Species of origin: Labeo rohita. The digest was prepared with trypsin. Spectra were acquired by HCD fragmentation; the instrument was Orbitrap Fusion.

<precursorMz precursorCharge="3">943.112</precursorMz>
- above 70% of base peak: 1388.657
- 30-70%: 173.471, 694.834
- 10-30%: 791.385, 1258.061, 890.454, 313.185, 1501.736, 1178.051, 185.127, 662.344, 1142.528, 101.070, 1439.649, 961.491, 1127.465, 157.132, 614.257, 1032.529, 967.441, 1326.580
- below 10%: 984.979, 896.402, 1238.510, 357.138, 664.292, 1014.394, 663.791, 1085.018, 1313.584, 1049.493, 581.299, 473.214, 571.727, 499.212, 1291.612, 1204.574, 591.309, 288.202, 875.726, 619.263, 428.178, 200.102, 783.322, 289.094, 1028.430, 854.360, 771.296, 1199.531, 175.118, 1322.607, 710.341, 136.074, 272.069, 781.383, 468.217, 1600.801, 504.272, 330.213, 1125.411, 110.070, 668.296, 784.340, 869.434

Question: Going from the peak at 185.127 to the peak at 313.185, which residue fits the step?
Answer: Measured gap 128.058 versus residue mass 128.059: a match to glutamine (Q).

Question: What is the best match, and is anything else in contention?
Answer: LAQC(+57.02)ADAEGSSHVIPSGDAAVEASSELR (very high)

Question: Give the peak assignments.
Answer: immonium Q 101.07, immonium H 110.07, a2 157.13, y1 175.12, b2 185.13, internal AQ 200.10, y2 288.20, internal QC(+57.02) 289.09, b3 313.19, internal PSGD 357.14, internal PSGDA 428.18, b4 473.21, internal PSGDAA 499.21, y4 504.27, y5 591.31, b12++ 614.26, y6 662.34, b13++ 663.79, b13++ iso1 664.29, y14++ 694.83, y7 791.39, y17++ 869.43, y8 890.45, y9 961.49, y20++ 984.98, y10 1032.53, y21++ 1049.49, y22++ 1085.02, y23++ 1142.53, y24++ 1178.05, y12 1204.57, y25++ 1258.06, y13 1291.61, y26-NH3++ 1313.58, b13 1326.58, y14 1388.66, b14 1439.65, y15 1501.74, y16 1600.80

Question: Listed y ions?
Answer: y1, y2, y4, y5, y6, y7, y8, y9, y10, y12, y13, y14, y15, y16, y17, y20, y21, y22, y23, y24 and y25.

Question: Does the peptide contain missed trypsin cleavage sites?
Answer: Zero.